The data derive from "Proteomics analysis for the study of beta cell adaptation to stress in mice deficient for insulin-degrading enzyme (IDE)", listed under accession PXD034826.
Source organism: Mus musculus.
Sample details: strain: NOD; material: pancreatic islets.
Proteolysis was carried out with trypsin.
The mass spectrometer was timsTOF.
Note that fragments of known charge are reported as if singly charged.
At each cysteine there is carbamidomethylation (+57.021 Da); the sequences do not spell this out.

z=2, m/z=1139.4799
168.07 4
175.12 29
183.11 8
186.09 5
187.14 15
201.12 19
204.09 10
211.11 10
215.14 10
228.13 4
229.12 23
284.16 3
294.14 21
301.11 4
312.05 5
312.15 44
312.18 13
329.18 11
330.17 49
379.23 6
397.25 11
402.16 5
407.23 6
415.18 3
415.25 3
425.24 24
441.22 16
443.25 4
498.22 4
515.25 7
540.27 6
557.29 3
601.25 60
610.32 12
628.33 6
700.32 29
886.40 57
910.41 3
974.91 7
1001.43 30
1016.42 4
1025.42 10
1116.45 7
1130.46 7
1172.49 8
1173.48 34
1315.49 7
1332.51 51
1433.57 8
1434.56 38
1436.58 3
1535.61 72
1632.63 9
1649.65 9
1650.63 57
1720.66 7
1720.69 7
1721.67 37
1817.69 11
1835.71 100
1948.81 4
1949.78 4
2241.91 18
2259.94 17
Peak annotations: y1 175.12; int. NA 186.09; int. TI-CO 187.14; a2 201.12; b2-H2O 211.11; int. TI 215.14; int. IN 228.13; b2 229.12; int. NAD 301.11; b3-H2O 312.15; y2 312.18; int. TIN 329.18; b3 330.17; int. NADT 402.16; a4 415.25; b4-H2O 425.24; y3 441.22; b4 443.25; b5-NH3 540.27; b5 557.29; y4 601.25; b6-H2O 610.32; b6 628.33; y5 700.32; y6 886.40; y16++ 974.91; y7 1001.43; y17-H2O++ 1016.42; y17++ 1025.42; y8 1116.45; parent-H2O++ 1130.46; y9 1173.48; y10-H2O 1315.49; y11 1434.56; y12 1535.61; y13-H2O 1632.63; y13 1650.63; y14 1721.67; y15-H2O 1817.69; y15 1835.71; y16 1948.81
Top candidate: EVTINADTTCGN[Deamidated]DWVCEHR
Chance of being right: 85%
Mods: deamidation on N12; Molecular formula: C92H140N28O36S2; Error: +1.1 ppm; Share of listed intensity explained: 80%; Cleavages seen: 16 of 18; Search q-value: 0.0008